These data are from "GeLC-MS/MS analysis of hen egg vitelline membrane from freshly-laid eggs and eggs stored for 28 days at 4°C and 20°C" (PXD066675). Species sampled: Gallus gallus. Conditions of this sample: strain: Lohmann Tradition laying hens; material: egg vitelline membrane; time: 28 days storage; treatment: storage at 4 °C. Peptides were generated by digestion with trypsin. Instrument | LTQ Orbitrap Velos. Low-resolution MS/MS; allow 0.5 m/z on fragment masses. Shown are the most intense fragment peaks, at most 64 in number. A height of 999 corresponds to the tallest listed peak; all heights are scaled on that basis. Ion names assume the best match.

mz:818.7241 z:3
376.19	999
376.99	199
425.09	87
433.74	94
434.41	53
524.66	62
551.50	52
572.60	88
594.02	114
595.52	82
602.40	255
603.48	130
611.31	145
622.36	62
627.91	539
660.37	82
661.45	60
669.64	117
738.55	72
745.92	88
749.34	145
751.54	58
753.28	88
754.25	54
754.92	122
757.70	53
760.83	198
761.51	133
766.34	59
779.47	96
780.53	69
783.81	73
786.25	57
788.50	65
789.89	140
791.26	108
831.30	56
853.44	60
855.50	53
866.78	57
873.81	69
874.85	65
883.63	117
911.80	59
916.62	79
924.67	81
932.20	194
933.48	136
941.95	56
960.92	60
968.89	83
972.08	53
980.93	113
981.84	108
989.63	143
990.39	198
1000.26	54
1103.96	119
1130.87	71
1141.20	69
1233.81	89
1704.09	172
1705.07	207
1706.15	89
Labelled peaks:
- 627.91: y16(3+)
- 751.54: y6
- 786.25: b16-H2O(2+)
- 866.78: y7
- 932.20: y16-H2O(2+)
- 989.63: b11
- 1233.81: b13
- 1704.09: b17
- 1705.07: b17 M+1
ID: SSGGGLDVSQTEDRQADGRYTVR
Match confidence: 0.90
Not ruled out: none
Chemical formula: C98H160N34O40
Theoretical neutral mass: 2453.1531 Da
Error: -1.1 ppm
Explained intensity: 20%
Bond coverage: 5 of 22
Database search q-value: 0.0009
From protein: Ig-like domain-containing protein (A0A8V0XEJ5)
Location: 160-182
Protein's organism: Gallus gallus
Observed mass: 2453.150 Da
Order taken from the database: S1-D7, V8-T11, E12-D13, R14-A16, G18-R23